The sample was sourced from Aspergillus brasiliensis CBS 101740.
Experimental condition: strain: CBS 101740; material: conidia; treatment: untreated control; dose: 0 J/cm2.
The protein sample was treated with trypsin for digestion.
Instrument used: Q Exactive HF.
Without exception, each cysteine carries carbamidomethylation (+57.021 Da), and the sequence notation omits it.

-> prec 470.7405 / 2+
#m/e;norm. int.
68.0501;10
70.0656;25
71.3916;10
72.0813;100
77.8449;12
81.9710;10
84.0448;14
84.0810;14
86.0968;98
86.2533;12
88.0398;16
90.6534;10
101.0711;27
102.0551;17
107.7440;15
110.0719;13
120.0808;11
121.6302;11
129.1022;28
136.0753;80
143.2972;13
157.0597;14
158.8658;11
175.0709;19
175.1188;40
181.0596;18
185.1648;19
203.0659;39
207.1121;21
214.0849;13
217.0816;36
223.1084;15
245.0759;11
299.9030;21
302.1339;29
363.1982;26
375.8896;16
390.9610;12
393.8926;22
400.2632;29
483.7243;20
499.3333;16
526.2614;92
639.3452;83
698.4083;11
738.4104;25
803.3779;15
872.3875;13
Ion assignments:
m/z 72.0813: imm(V)
m/z 86.0968: imm(L/I)
m/z 88.0398: imm(D)
m/z 136.0753: imm(Y)
m/z 175.0709: a2
m/z 175.1188: y1
m/z 203.0659: b2
m/z 302.1339: b3
m/z 363.1982: y3
m/z 526.2614: y4
m/z 639.3452: y5
m/z 738.4104: y6
Peptide matches:
1. SDVLYSTR (high, 99%)
Chemical formula: C40H65N11O15; Theoretical neutral mass: 939.4662 Da; Precursor mass error: +0.3 ppm; Share of listed intensity explained: 53%; Bond coverage: 5 of 7; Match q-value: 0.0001; Precursor neutral mass: 939.466 Da; Residues whose order the peaks leave open: S1-D2, S6-T7